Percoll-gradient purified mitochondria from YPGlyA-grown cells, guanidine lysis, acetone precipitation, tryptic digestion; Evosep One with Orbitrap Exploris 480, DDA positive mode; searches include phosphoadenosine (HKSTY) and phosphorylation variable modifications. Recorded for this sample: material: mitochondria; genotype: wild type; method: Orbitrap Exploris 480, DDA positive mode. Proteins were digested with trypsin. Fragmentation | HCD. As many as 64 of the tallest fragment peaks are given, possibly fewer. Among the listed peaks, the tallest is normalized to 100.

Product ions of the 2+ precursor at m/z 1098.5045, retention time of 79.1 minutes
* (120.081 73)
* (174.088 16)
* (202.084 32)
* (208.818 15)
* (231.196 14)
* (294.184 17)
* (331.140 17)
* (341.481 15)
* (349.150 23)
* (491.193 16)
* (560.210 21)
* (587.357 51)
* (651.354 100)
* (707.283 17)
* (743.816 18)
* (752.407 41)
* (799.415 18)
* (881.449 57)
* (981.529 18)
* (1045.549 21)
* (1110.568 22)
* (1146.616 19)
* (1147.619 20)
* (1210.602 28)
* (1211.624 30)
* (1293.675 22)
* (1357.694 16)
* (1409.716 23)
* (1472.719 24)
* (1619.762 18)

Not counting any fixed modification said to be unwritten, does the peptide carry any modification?
Affirmative: oxidation on M15.

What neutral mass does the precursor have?
It is 2194.994 Da, since (m/z − 1.00728) × 2 gives that value.

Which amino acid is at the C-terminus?
Lysine (K)

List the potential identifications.
NSFNNFDFTEVETPM(+15.99)LFK
Match confidence: 99%

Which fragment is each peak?
120.08: imm. F, 174.09: a2, 202.08: b2, 294.18: y2, 331.14: b3-H2O, 349.15: b3, 491.19: int NNFD, 560.21: b5-NH3, 587.36: y5-CH4SO, 651.35: y5, 707.28: b6-NH3, 752.41: y6, 881.45: y7, 1146.62: y10-CH4SO, 1147.62: y10-CH4SO iso1, 1210.60: y10, 1293.68: y11-CH4SO, 1357.69: y11, 1472.72: y12, 1619.76: y13

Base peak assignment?
The peak at m/z 651.354 belongs to y5, i.e. the last 5 residues (PMLFK), charge 1+.

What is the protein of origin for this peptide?
Aspartate--tRNA ligase, mitochondrial (MSD1, P15179), residues 177 to 194.

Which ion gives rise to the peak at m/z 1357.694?
It is y11 at m/z 1357.694: the last 11 residues (FTEVETPMLFK), charge 1+.

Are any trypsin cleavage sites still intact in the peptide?
No site was missed.